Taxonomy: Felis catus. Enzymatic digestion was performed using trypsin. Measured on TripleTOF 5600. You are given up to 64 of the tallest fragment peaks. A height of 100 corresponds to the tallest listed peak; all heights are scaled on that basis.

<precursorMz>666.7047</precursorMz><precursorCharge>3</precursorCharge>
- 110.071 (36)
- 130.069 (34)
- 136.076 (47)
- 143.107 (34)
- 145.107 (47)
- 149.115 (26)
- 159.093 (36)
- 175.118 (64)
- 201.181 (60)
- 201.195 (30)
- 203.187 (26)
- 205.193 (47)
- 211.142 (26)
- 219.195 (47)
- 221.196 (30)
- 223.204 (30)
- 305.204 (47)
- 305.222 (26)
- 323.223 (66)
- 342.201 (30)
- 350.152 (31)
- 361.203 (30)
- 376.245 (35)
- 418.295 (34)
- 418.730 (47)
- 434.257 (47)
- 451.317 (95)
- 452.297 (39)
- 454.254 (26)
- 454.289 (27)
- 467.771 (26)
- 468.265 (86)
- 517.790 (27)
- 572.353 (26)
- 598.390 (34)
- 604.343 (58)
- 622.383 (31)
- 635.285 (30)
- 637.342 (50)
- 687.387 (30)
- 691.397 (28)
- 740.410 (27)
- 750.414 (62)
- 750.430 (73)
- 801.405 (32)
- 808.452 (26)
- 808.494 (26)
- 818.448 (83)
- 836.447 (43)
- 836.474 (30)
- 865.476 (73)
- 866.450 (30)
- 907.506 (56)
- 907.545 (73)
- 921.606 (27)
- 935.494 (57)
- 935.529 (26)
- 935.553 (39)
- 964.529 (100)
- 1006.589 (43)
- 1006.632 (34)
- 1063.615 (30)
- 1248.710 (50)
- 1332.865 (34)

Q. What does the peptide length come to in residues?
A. The peptide is 15 residues long.

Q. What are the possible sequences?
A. [+304.2054]-RGSSGSVVVDLLYWR (99%)

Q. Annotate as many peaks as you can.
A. 175.118: y1 | 361.203: y2 | 637.342: y4 | 750.430: y5 | 964.529: y7 | 836.447: b6 | 418.730: b6^2+ | 935.529: b7 | 468.265: b7^2+ | 517.790: b8^2+ | 1248.710: b10 | 818.448: b6-18 | 342.201: int DLL | 136.076: imm(Y) | 159.093: imm(W)

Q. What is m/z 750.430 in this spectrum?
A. The ion observed at m/z 750.430 is y5. It represents the last 5 residues (LLYWR), charge 1+.

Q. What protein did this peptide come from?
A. Reticulon (RTN4, A0ABI7VQU4), residues 180 to 194.

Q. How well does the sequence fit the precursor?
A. Using the theoretical m/z of 666.7073, one obtains an error of -3.9 ppm.

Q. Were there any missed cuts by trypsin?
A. The enzyme failed to cut after R1, giving a count of 1.